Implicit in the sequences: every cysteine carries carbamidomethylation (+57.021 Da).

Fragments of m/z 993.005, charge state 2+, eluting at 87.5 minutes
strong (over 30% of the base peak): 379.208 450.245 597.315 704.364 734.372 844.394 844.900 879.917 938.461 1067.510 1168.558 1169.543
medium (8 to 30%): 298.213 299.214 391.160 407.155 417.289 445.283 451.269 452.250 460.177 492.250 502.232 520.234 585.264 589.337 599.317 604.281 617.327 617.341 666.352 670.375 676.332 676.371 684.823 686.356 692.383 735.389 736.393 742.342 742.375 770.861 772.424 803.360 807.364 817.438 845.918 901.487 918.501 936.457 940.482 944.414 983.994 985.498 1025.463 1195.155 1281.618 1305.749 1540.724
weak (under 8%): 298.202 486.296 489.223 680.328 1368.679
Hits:
- ILAFGDSITEGFHFAGFR [favoured]
- ILAFGDSLTEGFHFAGFR [outside chance]
Matched peaks for the leading candidate: 298.213: b3; 379.208: y3; 391.160: int AFGD; 407.155: int FGDS; 445.283: b4; 450.245: y4; 489.223: int GFHF; 589.337: a6; 597.315: y5; 599.317: b6-H2O; 617.327: b6; 676.332: y12-NH3^2+; 686.356: b7-H2O; 704.364: b7; 734.372: y6; 742.342: y13^2+; 770.861: y14^2+; 817.438: b8; 844.394: y15^2+; 844.900: y15^2+ 13C; 879.917: y16^2+; 918.501: b9; 936.457: y17^2+; 938.461: y8; 983.994: prec-H2O^2+; 1067.510: y9; 1168.558: y10; 1281.618: y11; 1368.679: y12; 1540.724: y14

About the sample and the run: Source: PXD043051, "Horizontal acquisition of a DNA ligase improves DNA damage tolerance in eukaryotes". Sample organism: Adineta vaga. The sample: material: whole animal soluble protein extract. The proteins underwent trypsin digestion. Recorded on timsTOF Pro.